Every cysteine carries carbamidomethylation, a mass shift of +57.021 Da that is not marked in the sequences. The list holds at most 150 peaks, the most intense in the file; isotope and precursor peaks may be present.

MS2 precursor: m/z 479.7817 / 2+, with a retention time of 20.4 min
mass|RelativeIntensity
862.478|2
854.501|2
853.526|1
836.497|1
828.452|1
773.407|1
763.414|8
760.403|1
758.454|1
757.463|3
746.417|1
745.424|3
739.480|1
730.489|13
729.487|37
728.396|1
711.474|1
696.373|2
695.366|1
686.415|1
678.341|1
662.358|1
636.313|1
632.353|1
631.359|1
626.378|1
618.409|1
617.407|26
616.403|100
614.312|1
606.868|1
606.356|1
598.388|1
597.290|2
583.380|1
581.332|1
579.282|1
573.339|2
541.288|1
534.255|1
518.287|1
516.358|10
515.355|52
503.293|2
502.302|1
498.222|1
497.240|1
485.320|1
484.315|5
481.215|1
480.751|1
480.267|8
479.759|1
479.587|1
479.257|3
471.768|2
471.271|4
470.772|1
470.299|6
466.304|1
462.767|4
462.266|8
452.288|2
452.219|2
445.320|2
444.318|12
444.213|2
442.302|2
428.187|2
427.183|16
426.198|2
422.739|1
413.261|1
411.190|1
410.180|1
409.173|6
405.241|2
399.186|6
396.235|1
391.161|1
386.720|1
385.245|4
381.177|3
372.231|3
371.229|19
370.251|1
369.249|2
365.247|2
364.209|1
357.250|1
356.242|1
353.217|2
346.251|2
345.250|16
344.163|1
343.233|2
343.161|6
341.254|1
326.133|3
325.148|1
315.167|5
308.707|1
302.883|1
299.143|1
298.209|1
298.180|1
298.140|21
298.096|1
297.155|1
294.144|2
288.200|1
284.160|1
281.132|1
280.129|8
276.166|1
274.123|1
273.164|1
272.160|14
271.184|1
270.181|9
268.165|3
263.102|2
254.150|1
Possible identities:
1. DNITAVVVK (prob. 99%)
Molecular formula: C42H75N11O14; Theoretical neutral mass: 957.5495 Da; Mass error: -0.7 ppm; Intensity explained: 69%; Source protein: Protein phosphatase/cyclic nucleotide-binding domain protein (MXAN_4398, Q1D452); Location: 243-251; Organism: Myxococcus xanthus; Stretches of unproven order: D1-N2, V7-K9
Fragment annotation: {"616.403": "y6", "515.355": "y5", "729.487": "y7", "617.407": "y6 isotope", "371.229": "int TAVV", "345.250": "y3", "427.183": "b4-NH3", "272.160": "int TAV", "730.489": "y7 isotope", "444.318": "y4", "516.358": "y5 isotope", "270.181": "int AVV", "343.161": "b3", "315.167": "a3", "385.245": "int ITAV", "471.271": "parent-NH3 2+", "326.133": "b3-NH3", "372.231": "int TAVV isotope", "346.251": "y3 isotope", "428.187": "b4-NH3 isotope", "369.249": "int AVVV", "445.320": "y4 isotope", "444.213": "b4", "365.247": "y7 2+", "597.290": "b6-NH3", "471.768": "parent-NH3 2+ isotope", "426.198": "b4-H2O", "618.409": "y6 2nd isotope", "695.366": "b7-H2O", "273.164": "int TAV isotope", "271.184": "int AVV isotope", "711.474": "y7-H2O", "498.222": "b5-NH3", "614.312": "b6", "497.240": "b5-H2O", "470.772": "parent-H2O 2+", "344.163": "b3 isotope", "356.242": "y7-H2O 2+", "325.148": "b3-H2O", "254.150": "int TAV-H2O", "598.388": "y6-H2O", "308.707": "y6 2+", "370.251": "int AVVV isotope", "413.261": "y8-H2O 2+"}

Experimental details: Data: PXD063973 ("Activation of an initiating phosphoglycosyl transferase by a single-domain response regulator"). Taxon: Myxococcus xanthus DK 1622. Experimental condition: strain: DK1622 background; material: cells. The digestion used trypsin. Mass spectrometer: Orbitrap Exploris 480. Fragmentation method: HCD.